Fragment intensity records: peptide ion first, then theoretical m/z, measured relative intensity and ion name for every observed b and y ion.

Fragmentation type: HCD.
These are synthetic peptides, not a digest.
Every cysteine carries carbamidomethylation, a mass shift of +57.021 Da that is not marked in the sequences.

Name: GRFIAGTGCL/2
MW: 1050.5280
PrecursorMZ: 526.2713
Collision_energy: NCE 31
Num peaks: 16
132.10 35 y1
214.13 6 b2
292.13 41 y2
349.15 9 y3
352.20 3 b7++
361.20 8 b3
380.71 12 b8++
450.20 2 y4
474.28 33 b4
507.22 4 y5
545.32 46 b5
578.26 6 y6
602.34 25 b6
703.39 47 b7
760.41 100 b8
920.44 53 b9

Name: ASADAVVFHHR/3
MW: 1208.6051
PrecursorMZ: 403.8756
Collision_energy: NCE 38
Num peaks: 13
159.08 61 b2
175.12 100 y1
225.12 11 y3++
298.66 9 y4++
312.18 31 y2
345.14 9 b4
348.19 7 y5++
449.24 38 y3
596.31 68 y4
695.37 74 y5
794.44 17 y6
865.48 8 y7
980.51 7 y8

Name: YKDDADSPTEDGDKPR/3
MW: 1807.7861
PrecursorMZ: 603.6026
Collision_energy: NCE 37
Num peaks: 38
175.12 18 y1
200.64 5 y3++
258.15 3 y4++
272.17 55 y2
286.66 23 y5++
292.17 21 b2
344.17 14 y6++
354.65 1 b6++
398.16 5 b7++
400.27 100 y3
407.19 12 b3
408.70 6 y7++
446.69 3 b8++
459.22 9 y8++
497.21 1 b9++
507.75 59 y9++
515.29 10 y4
522.22 7 b4
551.26 27 y10++
572.32 92 y5
593.26 9 b5
608.78 7 y11++
644.29 7 y12++
687.34 76 y6
701.81 6 y13++
708.28 13 b6
759.32 11 y14++
795.32 26 b7
816.38 60 y7
823.37 5 y15++
917.43 47 y8
993.42 3 b9
1014.49 59 y9
1101.52 16 y10
1122.46 1 b10
1216.54 7 y11
1287.58 2 y12
1402.61 1 y13

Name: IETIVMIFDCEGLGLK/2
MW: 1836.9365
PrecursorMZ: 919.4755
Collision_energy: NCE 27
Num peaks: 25
147.11 4 y1
243.13 25 b2
260.20 2 y2
317.22 13 y3
344.18 43 b3
430.30 4 y4
457.27 16 b4
487.32 13 y5
576.29 1 y10++
616.37 5 y6
641.81 1 y11++
687.37 14 b6
691.35 1 y12++
776.40 20 y7
800.46 4 b7
891.42 31 y8
947.53 1 b8
1038.49 93 y9
1151.58 61 y10
1282.62 100 y11
1381.69 64 y12
1408.65 1 b12
1494.77 11 y13
1595.82 11 y14
1724.86 1 y15

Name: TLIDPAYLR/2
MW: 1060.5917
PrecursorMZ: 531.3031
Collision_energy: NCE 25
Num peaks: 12
175.12 7 y1
215.14 90 b2
288.20 3 y2
310.18 23 y5++
328.22 14 b3
424.24 5 y7++
443.25 19 b4
451.27 3 y3
480.78 6 y8++
619.36 88 y5
734.38 65 y6
847.47 100 y7

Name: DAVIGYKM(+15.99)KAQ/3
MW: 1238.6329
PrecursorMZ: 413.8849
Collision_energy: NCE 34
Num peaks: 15
147.08 64 y1
187.07 72 b2
218.11 17 y2
286.14 12 b3
311.17 21 y5++
346.21 22 y3
392.70 25 y6++
421.22 100 y7++
477.76 88 y8++
493.24 26 y4
527.29 23 y9++
621.34 26 y5
784.40 7 y6
841.42 39 y7
954.51 4 y8

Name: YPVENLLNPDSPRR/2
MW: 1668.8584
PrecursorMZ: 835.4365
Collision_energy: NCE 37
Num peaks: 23
175.12 86 y1
261.12 54 b2
360.19 15 b3
428.27 12 y3
489.23 20 b4
515.30 100 y4
591.32 16 y10++
603.28 17 b5
655.84 7 y11++
705.38 3 y12++
716.36 15 b6
727.38 25 y6
753.90 37 y13++
829.45 7 b7
841.43 19 y7
943.49 9 b8
954.51 15 y8
1067.60 6 y9
1155.57 10 b10
1181.64 8 y10
1310.68 10 y11
1409.75 6 y12
1495.75 3 b13

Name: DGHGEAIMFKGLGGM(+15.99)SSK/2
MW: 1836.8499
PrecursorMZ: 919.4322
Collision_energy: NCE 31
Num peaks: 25
147.11 6 y1
234.14 5 y2
310.11 71 b3
321.18 16 y3
367.14 29 b4
496.18 61 b5
525.23 14 y5
567.22 100 b6
582.26 33 y6
680.30 85 b7
695.34 5 y7
752.36 55 y8
764.88 7 y15++
811.34 46 b8
833.41 30 y16++
861.92 24 y17++
880.46 25 y9
958.41 20 b9
1027.52 30 y10
1086.50 14 b10
1158.56 36 y11
1256.61 13 b12
1271.65 21 y12
1342.69 15 y13
1528.75 9 y15

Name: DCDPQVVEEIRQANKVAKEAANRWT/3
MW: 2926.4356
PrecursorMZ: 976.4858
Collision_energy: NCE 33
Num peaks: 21
120.07 4 y1
276.06 24 b2
391.09 37 b3
616.20 12 b5
647.33 10 y5
715.27 16 b6
718.36 23 y6
847.41 19 y7
871.97 11 y15++
928.52 15 y16++
941.46 13 b16++
975.50 24 y8
993.04 16 y17++
1046.54 35 y9
1057.56 45 y18++
1107.09 100 y19++
1145.61 19 y10
1156.63 57 y20++
1220.66 23 y21++
1269.18 59 y22++
1326.70 17 y23++

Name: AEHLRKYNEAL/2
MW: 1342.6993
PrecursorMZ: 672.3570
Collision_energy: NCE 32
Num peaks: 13
132.10 14 y1
203.14 10 y2
338.15 33 b3
506.77 66 b8++
571.29 69 b9++
572.32 57 y9++
606.81 100 b10++
636.84 18 y10++
735.43 15 b6
893.48 16 y7
898.49 22 b7
1006.57 15 y8
1012.53 17 b8